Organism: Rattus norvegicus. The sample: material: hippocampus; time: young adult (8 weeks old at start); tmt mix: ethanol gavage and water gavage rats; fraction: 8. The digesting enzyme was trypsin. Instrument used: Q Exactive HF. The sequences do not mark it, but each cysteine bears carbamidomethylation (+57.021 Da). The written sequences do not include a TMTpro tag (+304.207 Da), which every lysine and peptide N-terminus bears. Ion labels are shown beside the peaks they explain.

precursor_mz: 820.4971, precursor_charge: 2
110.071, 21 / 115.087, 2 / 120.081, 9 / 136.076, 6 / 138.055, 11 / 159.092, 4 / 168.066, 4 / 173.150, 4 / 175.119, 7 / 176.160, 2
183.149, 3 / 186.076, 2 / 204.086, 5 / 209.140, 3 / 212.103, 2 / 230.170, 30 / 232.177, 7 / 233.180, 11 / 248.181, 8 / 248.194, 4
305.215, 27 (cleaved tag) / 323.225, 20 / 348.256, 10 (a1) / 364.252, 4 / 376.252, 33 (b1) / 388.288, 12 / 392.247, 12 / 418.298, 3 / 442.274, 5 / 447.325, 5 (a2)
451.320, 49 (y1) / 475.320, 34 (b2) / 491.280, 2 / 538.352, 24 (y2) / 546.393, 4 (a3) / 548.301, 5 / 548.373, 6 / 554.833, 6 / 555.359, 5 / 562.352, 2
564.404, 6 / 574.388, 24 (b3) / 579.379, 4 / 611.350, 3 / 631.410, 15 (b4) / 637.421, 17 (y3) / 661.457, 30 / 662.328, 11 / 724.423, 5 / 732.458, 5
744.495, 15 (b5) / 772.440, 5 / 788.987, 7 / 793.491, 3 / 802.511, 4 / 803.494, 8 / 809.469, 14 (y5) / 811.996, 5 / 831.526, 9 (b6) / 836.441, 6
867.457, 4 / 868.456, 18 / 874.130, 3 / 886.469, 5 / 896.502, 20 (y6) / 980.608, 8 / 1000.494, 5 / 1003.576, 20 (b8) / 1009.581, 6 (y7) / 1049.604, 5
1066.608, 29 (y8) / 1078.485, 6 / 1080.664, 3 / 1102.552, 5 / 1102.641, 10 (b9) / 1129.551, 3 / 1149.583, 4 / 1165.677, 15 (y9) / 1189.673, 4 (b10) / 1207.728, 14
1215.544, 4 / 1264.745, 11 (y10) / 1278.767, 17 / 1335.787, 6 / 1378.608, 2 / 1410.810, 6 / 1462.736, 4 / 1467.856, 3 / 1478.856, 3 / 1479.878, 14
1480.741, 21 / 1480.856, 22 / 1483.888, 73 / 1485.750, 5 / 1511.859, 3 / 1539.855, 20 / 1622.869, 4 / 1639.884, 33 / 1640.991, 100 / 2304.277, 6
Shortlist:
#1 AVVGLSGDVSK: high, 99%
Precursor error: -0.3 ppm
Intensity explained: 34%
Cleavages seen: 9 of 10
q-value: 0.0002
Likely co-fragmented peptide: KQDGAVAMEMQPLK, 3+, precursor 820.14. Ions: y2 564.404, y3 661.457, b3 980.608, y6 1049.604, b6 1207.728, b7 1278.767